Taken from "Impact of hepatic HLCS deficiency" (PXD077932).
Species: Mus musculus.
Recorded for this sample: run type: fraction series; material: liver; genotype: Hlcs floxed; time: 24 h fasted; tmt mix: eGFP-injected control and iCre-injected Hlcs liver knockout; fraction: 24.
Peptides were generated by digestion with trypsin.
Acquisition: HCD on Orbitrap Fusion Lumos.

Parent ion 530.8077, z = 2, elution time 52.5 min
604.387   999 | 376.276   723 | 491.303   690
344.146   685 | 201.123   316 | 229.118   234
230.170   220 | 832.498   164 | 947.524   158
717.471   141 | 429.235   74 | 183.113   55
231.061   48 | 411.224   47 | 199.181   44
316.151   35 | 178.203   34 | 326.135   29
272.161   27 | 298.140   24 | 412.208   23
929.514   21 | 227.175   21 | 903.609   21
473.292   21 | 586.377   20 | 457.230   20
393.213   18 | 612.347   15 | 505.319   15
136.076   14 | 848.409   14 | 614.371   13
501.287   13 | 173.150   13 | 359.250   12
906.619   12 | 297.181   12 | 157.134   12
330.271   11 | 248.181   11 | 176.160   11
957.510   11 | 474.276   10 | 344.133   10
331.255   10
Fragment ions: 199.181 internal-IL-CO, 201.123 a2, 227.175 internal-IL, 229.118 b2, 230.170 intact tag, 231.061 internal-DD, 316.151 a3, 326.135 b3-H2O, 344.146 b3, 359.250 y1-NH3, 376.276 y1, 429.235 a4, 457.230 b4, 473.292 y2-H2O, 474.276 y2-NH3, 491.303 y2, 586.377 y3-H2O, 604.387 y3, 717.471 y4, 832.498 y5, 929.514 y6-H2O, 947.524 y6
Candidate: IDDILDK(+229.16)
Certainty: tentative, 50%
Alternatives: IDDLIDK(+229.16) (tentative, 50%)
Measured neutral mass: 1059.601 Da